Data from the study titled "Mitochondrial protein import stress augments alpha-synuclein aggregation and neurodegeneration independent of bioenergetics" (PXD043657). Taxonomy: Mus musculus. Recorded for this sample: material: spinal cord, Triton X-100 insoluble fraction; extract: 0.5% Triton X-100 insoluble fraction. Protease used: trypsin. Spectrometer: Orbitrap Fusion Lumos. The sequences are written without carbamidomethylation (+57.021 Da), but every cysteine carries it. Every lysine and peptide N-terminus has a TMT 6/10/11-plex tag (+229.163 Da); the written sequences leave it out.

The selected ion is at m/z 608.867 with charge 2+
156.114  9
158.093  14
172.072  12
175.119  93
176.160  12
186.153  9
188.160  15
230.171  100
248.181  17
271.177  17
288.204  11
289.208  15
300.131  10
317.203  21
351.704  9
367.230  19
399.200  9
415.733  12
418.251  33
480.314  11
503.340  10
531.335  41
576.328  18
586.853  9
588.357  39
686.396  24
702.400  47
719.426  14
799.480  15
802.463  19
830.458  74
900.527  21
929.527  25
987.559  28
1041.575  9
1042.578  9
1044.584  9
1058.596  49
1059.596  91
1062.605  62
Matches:
- STIGNQVIR (99%)
PTMs: only the fixed ones | Elemental formula: C49[13C]4H94N15[15N]O16 | Calculated monoisotopic mass: 1215.7138 Da | Share of listed intensity explained: 61% | Cleavages seen: 8 of 8 | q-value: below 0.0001 | Source protein: Dynamin-3 (Dnm3, Q8BZ98) | Species: Mus musculus | Neutral mass: 1215.719 Da | Order not shown by the fragments: none
Assignments: 158.093 is y1-NH3+; 172.072 is int(GN); 175.119 is y1+; 230.171 is whole tag; 271.177 is y2-NH3+; 288.204 is y2+; 289.208 is a1+; 300.131 is int(GNQ); 317.203 is b1+; 399.200 is int(GNQV); 418.251 is b2+; 503.340 is a3+; 531.335 is b3+; 588.357 is b4+; 686.396 is y6+; 702.400 is b5+; 799.480 is y7+; 802.463 is a6+; 830.458 is b6+; 900.527 is y8+; 929.527 is b7+